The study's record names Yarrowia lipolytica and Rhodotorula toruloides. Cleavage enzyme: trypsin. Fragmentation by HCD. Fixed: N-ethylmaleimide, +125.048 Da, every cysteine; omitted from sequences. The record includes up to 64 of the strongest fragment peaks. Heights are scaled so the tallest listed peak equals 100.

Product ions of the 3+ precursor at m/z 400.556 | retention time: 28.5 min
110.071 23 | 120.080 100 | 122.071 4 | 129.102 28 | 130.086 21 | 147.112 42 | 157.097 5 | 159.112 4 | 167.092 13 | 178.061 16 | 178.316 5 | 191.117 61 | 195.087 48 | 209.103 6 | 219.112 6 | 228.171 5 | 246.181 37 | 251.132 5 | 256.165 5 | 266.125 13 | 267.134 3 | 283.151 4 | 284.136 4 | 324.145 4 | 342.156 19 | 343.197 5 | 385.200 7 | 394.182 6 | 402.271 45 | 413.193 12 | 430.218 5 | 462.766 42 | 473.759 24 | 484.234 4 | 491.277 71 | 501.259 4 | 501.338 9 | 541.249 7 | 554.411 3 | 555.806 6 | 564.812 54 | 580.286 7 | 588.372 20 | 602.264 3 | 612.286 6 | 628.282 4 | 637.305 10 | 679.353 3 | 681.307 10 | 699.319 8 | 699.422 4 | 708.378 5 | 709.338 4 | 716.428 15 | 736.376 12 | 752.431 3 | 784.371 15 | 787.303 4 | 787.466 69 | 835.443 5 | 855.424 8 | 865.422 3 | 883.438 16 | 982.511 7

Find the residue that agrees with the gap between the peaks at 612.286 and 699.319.
The residue matching the gap of 87.033 is serine (S), residue mass 87.032.

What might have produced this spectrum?
#1 AFGHAQSVGVVK [0.99]

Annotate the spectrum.
Imm-H at 110.071, Imm-F at 120.080, y1-H2O at 129.102, y1-NH3 at 130.086, y1 at 147.112, int(VG) at 157.097, int(GH-CO) at 167.092, a2 at 191.117, int(GH) at 195.087, int(HA) at 209.103, b2 at 219.112, y2-H2O at 228.171, y2 at 246.181, int(VGV) at 256.165, int(GHA) at 266.125, int(FGH) at 342.156, int(SVGV) at 343.197, a4 at 385.200, int(GHAQ) at 394.182, y4 at 402.271, b4 at 413.193, y9++ at 462.766, b5 at 484.234, y10++ at 491.277, y5 at 501.338, y11-H2O++ at 555.806, y11++ at 564.812, y6 at 588.372, b6 at 612.286, b7-H2O at 681.307, b7 at 699.319, y7 at 716.428, y8 at 787.466